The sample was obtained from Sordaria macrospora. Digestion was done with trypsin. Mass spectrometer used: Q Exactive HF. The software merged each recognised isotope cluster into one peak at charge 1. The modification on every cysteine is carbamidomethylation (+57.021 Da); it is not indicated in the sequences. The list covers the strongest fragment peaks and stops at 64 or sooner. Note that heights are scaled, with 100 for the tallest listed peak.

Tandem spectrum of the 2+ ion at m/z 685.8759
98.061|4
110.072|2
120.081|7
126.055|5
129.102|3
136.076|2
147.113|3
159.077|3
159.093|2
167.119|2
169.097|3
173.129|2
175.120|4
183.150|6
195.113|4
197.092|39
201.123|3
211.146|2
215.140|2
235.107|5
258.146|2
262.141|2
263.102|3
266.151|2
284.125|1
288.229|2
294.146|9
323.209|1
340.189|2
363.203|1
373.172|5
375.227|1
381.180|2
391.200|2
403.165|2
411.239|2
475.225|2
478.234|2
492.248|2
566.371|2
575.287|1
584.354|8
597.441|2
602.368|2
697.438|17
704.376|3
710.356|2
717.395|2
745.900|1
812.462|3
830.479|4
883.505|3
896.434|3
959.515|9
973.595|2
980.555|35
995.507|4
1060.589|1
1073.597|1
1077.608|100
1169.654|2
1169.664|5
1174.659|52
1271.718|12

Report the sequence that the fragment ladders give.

Precursor neutral mass is 1369.737 Da (m/z 685.8759, charge state 2+).

y ions: C-terminus first, starting mass water plus a proton (19.018):
y1 175.120: +156.102 = R
y 584.354: +409.234 = residues not identified by this step
y 697.438: +113.084 = L/I
y 812.462: +115.024 = D
y 883.505: +71.043 = A
y 980.555: +97.050 = P
y 1077.608: +97.053 = P
y 1174.659: +97.051 = P
y 1271.718: +97.059 = P
Step from the final y ion to the whole peptide (MH+): 99.03 = A with the terminal +27.99

Starting from a proton (1.007), the b series reads from the N-terminus:
b 197.092: +196.085 = residues not identified by this step
b 294.146: +97.054 = P
b 391.200: +97.054 = P

So far the sequence reads (fo)-APPPPADL(409.234 Da)R, with masses in place of the unread parts. L is written for L/I.

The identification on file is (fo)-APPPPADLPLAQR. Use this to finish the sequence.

Gap 409.234 -> PLAQ (409.233)
Total: 1369.735 Da calculated, 1369.737 Da from the precursor.

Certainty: high
Peak labels:
175.120 → y1 +R
584.354 → y5
697.438 → y6 +L
812.462 → y7 +D
883.505 → y8 +A
980.555 → y9 +P
1077.608 → y10 +P
1174.659 → y11 +P
1271.718 → y12 +P
197.092 → b2 +(fo)-AP
294.146 → b3 +P
391.200 → b4 +P
1060.589 → y10-NH3
169.097 → a2
266.151 → a3
363.203 → a4
167.119 → int. PP-CO
183.150 → int. LP-CO
195.113 → int. PP
211.146 → int. LP
284.125 → int. PAD
381.180 → int. PPAD
478.234 → int. PPPAD
575.287 → int. PPPPAD